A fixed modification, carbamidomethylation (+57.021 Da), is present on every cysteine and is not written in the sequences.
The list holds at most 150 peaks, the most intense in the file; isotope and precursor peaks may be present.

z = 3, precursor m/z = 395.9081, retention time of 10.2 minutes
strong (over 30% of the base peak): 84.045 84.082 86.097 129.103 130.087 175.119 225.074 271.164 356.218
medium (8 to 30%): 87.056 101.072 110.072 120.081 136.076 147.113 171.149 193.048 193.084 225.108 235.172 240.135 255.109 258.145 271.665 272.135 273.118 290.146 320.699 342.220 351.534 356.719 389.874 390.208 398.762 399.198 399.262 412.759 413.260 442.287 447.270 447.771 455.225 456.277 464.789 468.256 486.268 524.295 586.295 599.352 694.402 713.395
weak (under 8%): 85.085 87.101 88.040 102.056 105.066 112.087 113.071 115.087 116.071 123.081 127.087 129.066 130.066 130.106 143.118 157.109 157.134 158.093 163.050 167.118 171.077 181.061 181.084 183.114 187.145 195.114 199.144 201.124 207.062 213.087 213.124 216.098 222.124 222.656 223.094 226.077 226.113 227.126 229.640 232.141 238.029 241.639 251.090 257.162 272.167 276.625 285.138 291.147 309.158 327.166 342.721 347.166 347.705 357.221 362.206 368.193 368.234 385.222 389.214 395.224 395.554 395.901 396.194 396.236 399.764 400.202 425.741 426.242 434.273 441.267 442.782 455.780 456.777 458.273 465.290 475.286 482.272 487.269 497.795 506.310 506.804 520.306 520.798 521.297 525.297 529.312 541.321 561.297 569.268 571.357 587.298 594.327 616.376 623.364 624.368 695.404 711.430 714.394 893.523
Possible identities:
1. RRLDVALSQK, confident, 99%
Mods: none | Theoretical neutral mass: 1184.6990 Da | Matched intensity: 51% | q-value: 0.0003 | Residues the ladder does not order: L3-D4
Peak annotations:
| m/z | ion |
|---|---|
| 86.10 | imm L/I |
| 129.10 | y1-H2O |
| 84.08 | imm K-NH3 |
| 271.16 | b4(2+) |
| 356.22 | b6(2+) |
| 84.05 | imm Q-NH3 |
| 130.09 | y1-NH3 |
| 147.11 | y1 |
| 412.76 | b7(2+) |
| 447.27 | b8-H2O(2+) |
| 271.67 | b4(2+) M+1 |
| 101.07 | imm Q |
| 456.28 | b8(2+) |
| 356.72 | b6(2+) M+1 |
| 413.26 | b7(2+) M+1 |
| 320.70 | b5(2+) |
| 694.40 | b6-NH3 |
| 258.15 | y2-NH3 |
| 524.30 | b4-NH3 |
| 447.77 | b8-H2O(2+) M+1 |
| 112.09 | imm R-NH3 |
| 385.22 | int. RLD |
| 357.22 | b6(2+) M+2 |
| 623.36 | b5-NH3 |
| 88.04 | imm D |
| 711.43 | b6 |
| 456.78 | b8(2+) M+1 |
| 87.10 | imm L/I M+1 |
| 257.16 | y2-H2O |
| 695.40 | b6-NH3 M+1 |
| 506.31 | y9-H2O(2+) |
| 520.31 | b9(2+) |
| 157.11 | b2(2+) |
| 130.11 | y1-H2O M+1 |
| 85.09 | imm K-NH3 M+1 |
| 362.21 | y3 |
| 272.17 | b4(2+) M+2 |
| 347.71 | b6-NH3(2+) |
| 541.32 | b4 |
| 624.37 | b5-NH3 M+1 |
| 525.30 | b4-NH3 M+1 |
| 893.52 | b8-H2O |
| 475.29 | y4 |

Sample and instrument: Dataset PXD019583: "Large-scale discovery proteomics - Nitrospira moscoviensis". The sample was obtained from Nitrospira moscoviensis. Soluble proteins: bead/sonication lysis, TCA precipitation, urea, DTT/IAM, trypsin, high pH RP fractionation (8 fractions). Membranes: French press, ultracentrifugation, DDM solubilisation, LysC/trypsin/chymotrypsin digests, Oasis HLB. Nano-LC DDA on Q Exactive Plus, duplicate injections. The sample: strain: M-1; genome: NZ_CP011801.1; material: cells; medium: NOB mineral salts medium with nitrite; setting: membrane bioreactor, steady state; extract: membrane protein fraction (DDM solubilised). Digest: trypsin.